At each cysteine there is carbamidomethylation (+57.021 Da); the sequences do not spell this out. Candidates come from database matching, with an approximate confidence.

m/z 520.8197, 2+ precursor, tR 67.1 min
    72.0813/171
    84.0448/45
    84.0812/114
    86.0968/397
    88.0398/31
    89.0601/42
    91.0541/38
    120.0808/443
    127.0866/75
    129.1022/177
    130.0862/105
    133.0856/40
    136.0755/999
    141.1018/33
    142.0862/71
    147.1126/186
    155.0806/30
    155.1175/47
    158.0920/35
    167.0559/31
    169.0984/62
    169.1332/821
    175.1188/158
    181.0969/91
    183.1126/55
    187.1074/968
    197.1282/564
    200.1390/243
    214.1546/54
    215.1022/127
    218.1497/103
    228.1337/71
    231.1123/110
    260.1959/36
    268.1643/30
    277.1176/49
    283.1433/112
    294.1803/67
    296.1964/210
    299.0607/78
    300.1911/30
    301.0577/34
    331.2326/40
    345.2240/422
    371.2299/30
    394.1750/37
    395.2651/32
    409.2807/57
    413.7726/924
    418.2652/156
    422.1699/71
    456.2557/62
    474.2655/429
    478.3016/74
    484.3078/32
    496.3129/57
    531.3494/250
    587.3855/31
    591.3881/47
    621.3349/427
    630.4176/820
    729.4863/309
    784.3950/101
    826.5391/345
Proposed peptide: DVPVVLSLAK (prob. 99%)
Modifications: none
Precursor mass error: -2.8 ppm
Cleavages seen: 8 of 9
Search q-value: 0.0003
Protein: Uncharacterized protein (PBR_2004, D8DWH1)
Location: 38-47
Observed mass: 1039.625 Da
Residues whose order the peaks leave open: D1-V2
Fragment annotation: 187.1074 (a2) | 413.7726 (y8^2+) | 169.1332 (int(VP-CO)) | 630.4176 (y6) | 197.1282 (int(VP)) | 86.0968 (imm(L/I)) | 826.5391 (y8) | 729.4863 (y7) | 531.3494 (y5) | 200.1390 (y2-H2O) | 296.1964 (int(VPV)) | 147.1126 (y1) | 129.1022 (y1-H2O) | 72.0813 (imm(V)) | 418.2652 (y4) | 215.1022 (b2) | 84.0812 (imm(K-NH3)) | 130.0862 (y1-NH3) | 218.1497 (y2) | 496.3129 (int(PVVLS)) | 409.2807 (int(PVVL)) | 331.2326 (y3) | 395.2651 (int(VPVV)) | 88.0398 (a1) | 300.1911 (int(VLS))

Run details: Sample source (organism): Segatella baroniae B14. The sample: strain: B14; material: cells; medium: M2-B. The digestion used trypsin. These are HCD spectra acquired on Q Exactive HF.